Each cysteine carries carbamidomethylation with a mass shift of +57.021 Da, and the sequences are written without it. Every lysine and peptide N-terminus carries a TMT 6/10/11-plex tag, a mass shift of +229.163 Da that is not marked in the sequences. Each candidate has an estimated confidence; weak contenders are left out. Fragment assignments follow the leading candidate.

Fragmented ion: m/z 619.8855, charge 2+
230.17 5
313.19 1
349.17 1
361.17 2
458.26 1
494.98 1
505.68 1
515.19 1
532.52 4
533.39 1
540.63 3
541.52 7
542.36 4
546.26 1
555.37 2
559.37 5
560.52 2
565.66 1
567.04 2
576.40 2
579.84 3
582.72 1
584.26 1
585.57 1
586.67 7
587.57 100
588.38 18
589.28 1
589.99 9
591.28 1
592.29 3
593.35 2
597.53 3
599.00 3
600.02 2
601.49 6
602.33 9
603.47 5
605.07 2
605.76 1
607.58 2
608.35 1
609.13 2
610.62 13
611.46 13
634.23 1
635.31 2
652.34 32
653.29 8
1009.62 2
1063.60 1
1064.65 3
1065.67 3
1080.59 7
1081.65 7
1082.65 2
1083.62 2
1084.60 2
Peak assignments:
mz,ion
559.37,a1
587.57,b1
588.38,b1+i
610.62,parent-H2O^2
635.31,y6-NH3
652.34,y6
653.29,y6+i
1064.65,b6
1065.67,b6+i
Rank 1: KPPPGER
Confidence: 95%
Modifications: only the fixed ones
Calculated monoisotopic mass: 1237.7549 Da
Mass error: +1.3 ppm
Intensity explained: 56%
From protein: Serine/arginine repetitive matrix protein 2 (SRRM2, Q9UQ35)
Position in protein: 2667-2673
Protein's organism: Homo sapiens
Measured neutral mass: 1237.756 Da

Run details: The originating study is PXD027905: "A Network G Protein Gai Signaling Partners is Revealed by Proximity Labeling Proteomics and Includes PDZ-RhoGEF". Taxonomy: Homo sapiens. Enzyme used for proteolysis: trypsin. Spectra were recorded on Orbitrap Fusion using CID fragmentation. Fragment masses are of low resolution, good to about 0.5 m/z.